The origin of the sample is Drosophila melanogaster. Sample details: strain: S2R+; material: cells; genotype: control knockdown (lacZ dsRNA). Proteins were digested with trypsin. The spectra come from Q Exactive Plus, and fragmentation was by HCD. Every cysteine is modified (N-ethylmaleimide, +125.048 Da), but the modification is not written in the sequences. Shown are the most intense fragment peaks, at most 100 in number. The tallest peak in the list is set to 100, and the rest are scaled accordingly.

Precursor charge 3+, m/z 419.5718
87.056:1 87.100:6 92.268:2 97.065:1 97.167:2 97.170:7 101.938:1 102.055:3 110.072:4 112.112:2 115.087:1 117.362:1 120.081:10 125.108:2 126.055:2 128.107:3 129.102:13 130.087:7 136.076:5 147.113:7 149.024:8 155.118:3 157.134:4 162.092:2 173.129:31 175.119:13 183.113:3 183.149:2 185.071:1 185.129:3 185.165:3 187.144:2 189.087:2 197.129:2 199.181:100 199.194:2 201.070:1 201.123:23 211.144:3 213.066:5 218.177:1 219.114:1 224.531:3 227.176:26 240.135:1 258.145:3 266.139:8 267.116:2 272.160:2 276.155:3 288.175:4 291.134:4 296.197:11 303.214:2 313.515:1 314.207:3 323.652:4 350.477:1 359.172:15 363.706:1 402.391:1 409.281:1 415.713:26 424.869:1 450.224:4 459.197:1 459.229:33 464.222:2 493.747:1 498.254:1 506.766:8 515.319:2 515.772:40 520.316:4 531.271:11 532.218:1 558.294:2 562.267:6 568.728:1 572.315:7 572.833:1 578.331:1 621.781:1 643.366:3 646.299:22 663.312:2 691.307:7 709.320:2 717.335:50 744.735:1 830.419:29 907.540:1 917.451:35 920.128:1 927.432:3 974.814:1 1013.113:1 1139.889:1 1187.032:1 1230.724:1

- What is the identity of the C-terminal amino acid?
  R, arginine.

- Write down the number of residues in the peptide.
  It contains 10 residues.

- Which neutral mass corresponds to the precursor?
  M = (m/z − 1.00728) × 3 = 1255.694 Da.

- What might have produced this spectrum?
  1) LILSLADCKR (0.99)

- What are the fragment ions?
  175.119 [y1] | 303.214 [y2] | 531.271 [y3] | 266.139 [y3(2+)] | 646.299 [y4] | 323.652 [y4(2+)] | 717.335 [y5] | 359.172 [y5(2+)] | 830.419 [y6] | 415.713 [y6(2+)] | 917.451 [y7] | 459.229 [y7(2+)] | 515.772 [y8(2+)] | 572.315 [y9(2+)] | 227.176 [b2] | 450.224 [y7-18(2+)] | 506.766 [y8-18(2+)] | 409.281 [b4-18] | 199.181 [a2] | 157.134 [internal-LA-28] | 173.129 [internal-LS-28] | 183.113 [internal-LS-18] | 185.129 [internal-LA] | 201.123 [internal-LS] | 272.160 [internal-SLA] | 296.197 [internal-ILS-18] | 314.207 [internal-ILS]

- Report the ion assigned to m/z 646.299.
  m/z 646.299 = y4; the last 4 residues (DCKR), charge 1+.

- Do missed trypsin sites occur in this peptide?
  1 missed: after K9.